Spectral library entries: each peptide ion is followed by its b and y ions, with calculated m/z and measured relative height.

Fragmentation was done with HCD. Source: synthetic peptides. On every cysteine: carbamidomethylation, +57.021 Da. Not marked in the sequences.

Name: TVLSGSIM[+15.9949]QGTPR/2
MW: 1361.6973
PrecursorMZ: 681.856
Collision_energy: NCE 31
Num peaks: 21
175.119 207 y1
201.123 999 b2
272.172 251 y2
314.207 94 b3
373.219 56 y3
409.713 6 y7(2+)
430.241 160 y4
458.261 24 b5
481.740 14 y9(2+)
525.256 52 y10(2+)
545.293 3 b6
558.299 99 y5
581.798 25 y11(2+)
658.377 32 b7
705.335 185 y6
805.412 53 b8
818.419 105 y7
905.451 92 y8
962.472 195 y9
1049.504 388 y10
1162.589 293 y11

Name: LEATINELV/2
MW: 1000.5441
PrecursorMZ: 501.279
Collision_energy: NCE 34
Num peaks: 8
118.086 880 y1
231.170 487 y2
243.134 999 b2
314.171 391 b3
415.219 731 b4
528.303 210 b5
642.346 306 b6
771.388 631 b7

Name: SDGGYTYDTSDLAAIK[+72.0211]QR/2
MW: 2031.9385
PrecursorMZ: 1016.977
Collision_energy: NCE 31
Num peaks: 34
175.119 203 y1
203.066 29 b2
260.088 61 b3
303.178 298 y2
317.109 284 b4
480.173 156 b5
503.294 999 y3
581.220 191 b6
587.825 3 y10(2+)
616.378 407 y4
687.415 598 y5
744.284 96 b7
758.452 596 y6
777.394 1 y13(2+)
858.926 2 y14(2+)
859.310 96 b8
871.536 392 y7
887.436 34 y15(2+)
915.947 3 y16(2+)
960.358 38 b9
973.461 47 y17(2+)
986.563 264 y8
1047.390 23 b10
1073.595 385 y9
1162.417 32 b11
1174.643 504 y10
1289.670 744 y11
1346.538 18 b13
1417.575 35 b14
1452.733 521 y12
1530.659 1 b15
1553.781 329 y13
1716.844 35 y14
1730.776 4 b16

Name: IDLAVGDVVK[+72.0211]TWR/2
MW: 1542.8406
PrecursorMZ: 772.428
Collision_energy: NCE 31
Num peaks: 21
175.119 120 y1
229.118 387 b2
342.202 370 b3
361.198 48 y2
413.239 249 b4
462.246 105 y3
512.308 50 b5
566.311 20 y9(2+)
658.372 6 y11(2+)
662.362 152 y4
684.356 9 b7
685.372 3 b12(2+)
761.430 216 y5
783.425 6 b8
860.499 212 y6
975.526 155 y7
1032.547 999 y8
1131.616 450 y9
1202.653 212 y10
1315.737 47 y11
1430.764 20 y12

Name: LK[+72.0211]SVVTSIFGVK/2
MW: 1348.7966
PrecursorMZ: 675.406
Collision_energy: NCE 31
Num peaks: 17
147.113 64 y1
246.181 16 y2
303.203 48 y3
314.207 496 b2
401.239 150 b3
450.271 88 y4
500.308 17 b4
518.805 28 y10(2+)
524.308 21 b9(2+)
563.355 111 y5
618.864 42 y11(2+)
650.387 5 y6
751.435 202 y7
850.503 346 y8
949.572 205 y9
1036.604 999 y10
1236.720 65 y11

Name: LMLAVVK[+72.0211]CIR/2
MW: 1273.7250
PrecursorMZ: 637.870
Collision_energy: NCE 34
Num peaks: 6
175.119 354 y1
245.132 999 b2
288.203 206 y2
358.216 291 b3
429.253 151 b4
528.321 27 b5

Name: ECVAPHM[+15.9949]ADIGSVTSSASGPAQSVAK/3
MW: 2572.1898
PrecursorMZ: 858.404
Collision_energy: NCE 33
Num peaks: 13
147.113 492 y1
159.113 65 y3(2+)
218.150 427 y2
404.250 358 y4
532.309 90 y5
700.399 459 y7
757.420 646 y8
831.421 67 y18(2+)
844.452 999 y9
915.489 458 y10
1002.521 415 y11
1089.553 479 y12
1197.503 148 b11

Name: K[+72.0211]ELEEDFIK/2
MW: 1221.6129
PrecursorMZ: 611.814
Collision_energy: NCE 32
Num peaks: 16
147.113 747 y1
260.197 201 y2
326.171 51 y5(2+)
330.166 895 b2
407.265 250 y3
443.250 413 b3
447.234 35 y7(2+)
511.756 19 y8(2+)
522.292 184 y4
572.293 129 b4
651.335 172 y5
701.335 56 b5
780.377 469 y6
816.362 150 b6
893.461 999 y7
1022.504 133 y8